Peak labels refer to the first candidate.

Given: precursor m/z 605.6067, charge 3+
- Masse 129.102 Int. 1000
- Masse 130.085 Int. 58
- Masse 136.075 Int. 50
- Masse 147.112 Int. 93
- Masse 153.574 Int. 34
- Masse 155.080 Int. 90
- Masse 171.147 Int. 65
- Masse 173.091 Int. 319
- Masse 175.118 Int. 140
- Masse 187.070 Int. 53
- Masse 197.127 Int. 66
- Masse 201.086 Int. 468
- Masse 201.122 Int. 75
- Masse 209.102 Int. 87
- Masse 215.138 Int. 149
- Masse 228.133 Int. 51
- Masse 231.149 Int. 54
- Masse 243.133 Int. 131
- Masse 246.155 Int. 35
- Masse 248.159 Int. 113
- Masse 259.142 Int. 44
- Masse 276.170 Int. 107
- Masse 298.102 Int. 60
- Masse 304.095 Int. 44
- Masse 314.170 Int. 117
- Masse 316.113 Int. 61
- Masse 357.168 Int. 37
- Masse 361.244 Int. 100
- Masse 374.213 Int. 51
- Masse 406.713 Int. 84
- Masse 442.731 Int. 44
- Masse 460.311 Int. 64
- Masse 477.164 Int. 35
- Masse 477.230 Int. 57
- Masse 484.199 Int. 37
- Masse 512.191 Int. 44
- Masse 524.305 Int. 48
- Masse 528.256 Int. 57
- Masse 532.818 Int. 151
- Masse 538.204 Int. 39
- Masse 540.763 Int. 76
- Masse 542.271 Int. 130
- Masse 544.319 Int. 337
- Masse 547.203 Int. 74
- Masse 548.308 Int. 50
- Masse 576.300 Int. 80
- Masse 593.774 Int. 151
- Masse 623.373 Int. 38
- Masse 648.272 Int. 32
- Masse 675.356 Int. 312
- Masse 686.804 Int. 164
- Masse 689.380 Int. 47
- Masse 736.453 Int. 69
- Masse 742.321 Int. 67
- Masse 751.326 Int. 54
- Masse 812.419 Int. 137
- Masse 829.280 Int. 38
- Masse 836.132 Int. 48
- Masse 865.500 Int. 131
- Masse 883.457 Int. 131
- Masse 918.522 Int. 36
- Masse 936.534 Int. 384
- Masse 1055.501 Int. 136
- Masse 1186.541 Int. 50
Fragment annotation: 173.091 [a(2)] | 175.118 [y(1)] | 201.086 [b(2)] | 246.155 [y(2)] | 298.102 [internal-EGE-H2O] | 304.095 [internal-MGD] | 314.170 [b(3)] | 316.113 [internal-EGE] | 374.213 [y(3)] | 406.713 [y(7)^2+] | 528.256 [y(10)^2+] | 544.319 [y(5)] | 593.774 [y(11)^2+] | 675.356 [y(6)] | 686.804 [y(13)^2+] | 751.326 [y(14)^2+] | 812.419 [y(7)] | 883.457 [y(8)] | 1055.501 [y(10)] | 1186.541 [y(11)]
Rank 1: AEIEGEMGDAHMGLQAR
Chance of being right: 99%
Next best: none found
Modified residues: none | Elemental formula: C73H119N23O27S2 | Backbone bonds with an ion: 12 of 16 | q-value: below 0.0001 | Protein: Protein RecA (recA, A0A0K2GE94) | Species: Nitrospira moscoviensis | Observed mass: 1813.798 Da | Order not shown by the fragments: A1-E2, G5-E6, G8-D9, G13-L14
Probably mixed in: FKAEIYVLTK [z=2] - 147.112 [y(1)] | 248.159 [y(2)] | 276.170 [b(2)] | 361.244 [y(3)] | 460.311 [y(4)] | 623.373 [y(5)] | 736.453 [y(6)] | 865.500 [y(7)] | 936.534 [y(8)]

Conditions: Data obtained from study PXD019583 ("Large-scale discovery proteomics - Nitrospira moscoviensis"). The analysed material came from Nitrospira moscoviensis. Experimental condition: run type: fraction series; strain: M-1; genome: NZ_CP011801.1; material: cells; medium: NOB mineral salts medium with nitrite; setting: membrane bioreactor, steady state; extract: soluble protein fraction, high pH reversed-phase fractionated; fraction: high pH fraction 8. Protease: trypsin. The instrument used was Q Exactive.